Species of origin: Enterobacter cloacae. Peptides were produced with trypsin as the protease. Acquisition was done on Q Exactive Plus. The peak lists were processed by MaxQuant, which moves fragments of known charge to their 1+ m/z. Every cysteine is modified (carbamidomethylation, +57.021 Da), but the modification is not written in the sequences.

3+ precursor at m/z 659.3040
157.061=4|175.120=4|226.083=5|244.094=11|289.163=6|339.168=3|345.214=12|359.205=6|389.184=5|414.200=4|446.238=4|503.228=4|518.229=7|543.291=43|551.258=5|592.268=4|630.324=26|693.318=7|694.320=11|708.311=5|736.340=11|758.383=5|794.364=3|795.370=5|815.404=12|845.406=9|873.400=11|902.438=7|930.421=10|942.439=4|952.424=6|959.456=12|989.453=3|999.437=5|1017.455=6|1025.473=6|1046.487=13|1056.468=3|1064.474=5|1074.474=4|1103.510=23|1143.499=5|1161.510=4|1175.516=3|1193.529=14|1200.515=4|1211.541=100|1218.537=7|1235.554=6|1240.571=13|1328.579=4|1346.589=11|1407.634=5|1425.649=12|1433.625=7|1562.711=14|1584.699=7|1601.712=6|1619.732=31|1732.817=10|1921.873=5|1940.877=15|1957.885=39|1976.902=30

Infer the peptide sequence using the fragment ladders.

At charge 3+, a precursor m/z of 659.3040 gives a neutral mass of 1974.890 Da.

y ladder, read from the C-terminal end, beginning with water plus a proton (19.018):
y1 175.120: +156.102 = R
y3 359.205: +184.085 = perhaps P + S (order unknown)
y4 446.238: +87.033 = S
y5 543.291: +97.053 = P
y6 630.324: +87.033 = S
y7 758.383: +128.059 = Q
y8 815.404: +57.021 = G
y9 902.438: +87.034 = S
y10 959.456: +57.018 = G
y11 1046.487: +87.031 = S
y12 1103.510: +57.023 = G
y13 1240.571: +137.061 = H
y15 1425.649: +185.078 = perhaps A + N, or G + Q (order unknown)
y16 1562.711: +137.062 = H
y17 1619.732: +57.021 = G
y18 1732.817: +113.085 = L/I
Remaining mass between the last y ion and MH+: 243.08 = perhaps D + Q, or E + N (order unknown)

b series, read from the N-terminus, starting from a proton (1.007):
b1 157.061: +156.054 = Q with the terminal +27.99
b2 244.094: +87.033 = S
b4 414.200: +170.106 = perhaps A + V, or G + L/I (order unknown)
b5 551.258: +137.058 = H
b7 736.340: +185.082 = perhaps A + N, or G + Q (order unknown)
b8 873.400: +137.060 = H
b9 930.421: +57.021 = G
b10 1017.455: +87.034 = S
b11 1074.474: +57.019 = G
b12 1161.510: +87.036 = S
b13 1218.537: +57.027 = G
b14 1346.589: +128.052 = Q
b15 1433.625: +87.036 = S

These steps get as far as (fo)-QSLGH<gap 185.082>HGSGSGQSPS<gap 184.085>R, leaving the gaps open. Leu and Ile weigh the same, so both are written L.

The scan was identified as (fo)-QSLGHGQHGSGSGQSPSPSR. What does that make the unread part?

The gap of 185.082 is GQ, calculated 185.080.
The gap of 184.085 is PS, calculated 184.085.
The whole peptide comes to 1974.889 Da, against 1974.890 measured.

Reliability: 90%
Assignments: 157.061 [b1]; 175.120 [y1]; 226.083 [b2-H2O]; 244.094 [b2]; 339.168 [b3-H2O]; 359.205 [y3]; 414.200 [b4]; 446.238 [y4]; 543.291 [y5]; 551.258 [b5]; 630.324 [y6]; 708.311 [b15-H2O^2+]; 736.340 [b7]; 758.383 [y7]; 815.404 [y8]; 845.406 [a8]; 873.400 [b8]; 902.438 [y9]; 930.421 [b9]; 942.439 [y10-NH3]; 959.456 [y10]; 989.453 [a10]; 999.437 [b10-H2O]; 1017.455 [b10]; 1046.487 [y11]; 1056.468 [b11-H2O]; 1074.474 [b11]; 1103.510 [y12]; 1143.499 [b12-H2O]; 1161.510 [b12]; 1200.515 [b13-H2O]; 1218.537 [b13]; 1240.571 [y13]; 1328.579 [b14-H2O]; 1346.589 [b14]; 1407.634 [y15-H2O]; 1425.649 [y15]; 1433.625 [b15]; 1562.711 [y16]; 1601.712 [y17-H2O]; 1619.732 [y17]; 1732.817 [y18]